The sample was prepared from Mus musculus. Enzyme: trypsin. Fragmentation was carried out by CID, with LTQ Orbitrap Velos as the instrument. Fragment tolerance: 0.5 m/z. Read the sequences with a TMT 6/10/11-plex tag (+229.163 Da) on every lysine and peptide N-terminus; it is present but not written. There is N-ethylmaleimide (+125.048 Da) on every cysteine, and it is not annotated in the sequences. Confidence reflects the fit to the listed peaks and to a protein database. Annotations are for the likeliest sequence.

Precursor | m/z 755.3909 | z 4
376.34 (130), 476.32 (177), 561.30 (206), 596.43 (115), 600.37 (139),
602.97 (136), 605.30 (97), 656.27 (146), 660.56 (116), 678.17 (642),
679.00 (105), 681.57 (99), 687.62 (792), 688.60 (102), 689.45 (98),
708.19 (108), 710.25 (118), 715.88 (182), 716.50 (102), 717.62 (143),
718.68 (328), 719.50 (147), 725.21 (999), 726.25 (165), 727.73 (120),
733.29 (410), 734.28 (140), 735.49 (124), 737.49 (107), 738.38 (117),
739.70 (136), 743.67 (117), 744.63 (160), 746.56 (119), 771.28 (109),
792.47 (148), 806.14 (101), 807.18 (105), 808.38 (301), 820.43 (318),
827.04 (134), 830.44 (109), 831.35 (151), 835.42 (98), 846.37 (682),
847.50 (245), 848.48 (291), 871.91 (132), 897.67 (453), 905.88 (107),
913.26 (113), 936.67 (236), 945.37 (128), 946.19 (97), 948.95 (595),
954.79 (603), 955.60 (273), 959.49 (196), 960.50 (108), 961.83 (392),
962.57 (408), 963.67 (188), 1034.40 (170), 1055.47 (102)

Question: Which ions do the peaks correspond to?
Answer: y5 at 561.30, y7 +GD at 733.29, y8 +L at 846.37, y9 +L at 959.49, y14^2 at 913.26, b2 +VF at 476.32, b4 +CM at 835.42, b11^2 at 961.83, b12^3 +H at 687.62, b13^3 +L at 725.21, b16^3 +LGD at 820.43, b20^3 at 948.95, y13^2 or y19^3 at 848.48, b10^2 or y20^3 at 897.67, y7 isotope at 734.28, y8 isotope at 847.50, y9 isotope at 960.50

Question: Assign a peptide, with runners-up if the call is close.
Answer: VFCMTEEELKEHLLGDSAIDR (confidence 99%)

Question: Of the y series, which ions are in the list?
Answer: y5, y7, y8, y9 and y14.